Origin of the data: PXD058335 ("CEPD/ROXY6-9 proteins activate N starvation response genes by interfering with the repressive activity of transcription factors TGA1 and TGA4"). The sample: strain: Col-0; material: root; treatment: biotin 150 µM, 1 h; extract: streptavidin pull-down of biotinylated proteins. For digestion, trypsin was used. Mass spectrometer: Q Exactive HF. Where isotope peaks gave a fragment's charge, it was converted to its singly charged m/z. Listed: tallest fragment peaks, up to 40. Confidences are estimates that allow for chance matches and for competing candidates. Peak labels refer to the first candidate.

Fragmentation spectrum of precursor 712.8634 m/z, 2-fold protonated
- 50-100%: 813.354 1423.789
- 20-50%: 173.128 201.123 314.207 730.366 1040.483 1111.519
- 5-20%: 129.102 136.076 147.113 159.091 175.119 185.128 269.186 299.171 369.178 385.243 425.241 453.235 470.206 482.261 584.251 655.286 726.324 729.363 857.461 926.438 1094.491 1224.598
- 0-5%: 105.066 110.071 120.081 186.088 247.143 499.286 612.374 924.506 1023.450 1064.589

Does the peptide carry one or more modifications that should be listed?
Yes; carbamidomethylation on C11.

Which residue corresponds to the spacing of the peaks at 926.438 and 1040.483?
Measured gap 114.045 versus residue mass 114.043: a match to asparagine (N).

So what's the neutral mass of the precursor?
Using (m/z − 1.00728) × 2, the mass is 1423.712 Da.

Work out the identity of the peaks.
129.102 [y1-18], 136.076 [imm(Y)], 147.113 [y1], 173.128 [a2], 185.128 [int IA], 186.088 [int AN], 201.123 [b2], 299.171 [int IAN], 314.207 [b3], 385.243 [b4], 470.206 [y3], 482.261 [b5-17], 499.286 [b5], 584.251 [y4], 612.374 [b6], 655.286 [y5], 726.324 [y6], 813.354 [y7], 926.438 [y8], 1023.450 [y9-17], 1040.483 [y9], 1094.491 [y10-17], 1111.519 [y10], 1224.598 [y11]

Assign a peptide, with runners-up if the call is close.
SLIANLSAANC[+57.0215]YK, 99%

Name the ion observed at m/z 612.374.
The peak at m/z 612.374 comes from b6, that is, the first 6 residues (SLIANL), charge 1+.